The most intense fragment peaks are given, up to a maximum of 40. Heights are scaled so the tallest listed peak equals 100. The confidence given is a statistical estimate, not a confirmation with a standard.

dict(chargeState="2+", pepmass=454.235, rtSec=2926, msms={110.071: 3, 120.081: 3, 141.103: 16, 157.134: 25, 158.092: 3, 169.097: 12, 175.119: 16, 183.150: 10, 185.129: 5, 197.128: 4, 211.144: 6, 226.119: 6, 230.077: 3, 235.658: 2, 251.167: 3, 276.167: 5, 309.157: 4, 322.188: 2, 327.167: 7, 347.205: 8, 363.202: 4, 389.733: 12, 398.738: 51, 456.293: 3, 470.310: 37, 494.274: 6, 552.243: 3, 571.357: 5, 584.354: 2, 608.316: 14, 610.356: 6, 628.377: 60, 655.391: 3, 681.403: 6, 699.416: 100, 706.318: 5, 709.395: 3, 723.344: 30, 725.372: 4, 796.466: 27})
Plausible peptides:
#1 ALDNFATR, probability 99%
Modifications: none | Elemental formula: C39H62N12O13 | Monoisotopic mass: 906.4559 Da | Intensity explained: 23% | Backbone bonds with an ion: 6 of 7 | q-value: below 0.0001 | Source protein: Probable 1,4-alpha-glucan branching enzyme Rv3031 (Rv3031, P9WQ27) | Residues the ladder does not order: A1-L2
Matched peaks: 723.34 -> y6; 157.13 -> a2; 175.12 -> y1; 608.32 -> y5; 347.21 -> y3; 494.27 -> y4; 185.13 -> b2; 706.32 -> y6-NH3; 276.17 -> y2; 120.08 -> Imm-F; 158.09 -> y1-NH3

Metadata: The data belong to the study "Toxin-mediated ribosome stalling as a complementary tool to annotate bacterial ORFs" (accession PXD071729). The specimen is from Mycobacterium tuberculosis H37Rv. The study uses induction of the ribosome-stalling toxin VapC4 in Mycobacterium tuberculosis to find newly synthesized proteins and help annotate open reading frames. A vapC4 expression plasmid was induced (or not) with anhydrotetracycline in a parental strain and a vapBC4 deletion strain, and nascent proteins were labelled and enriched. The proteins had been digested by trypsin. The instrument in this experiment was Orbitrap Eclipse.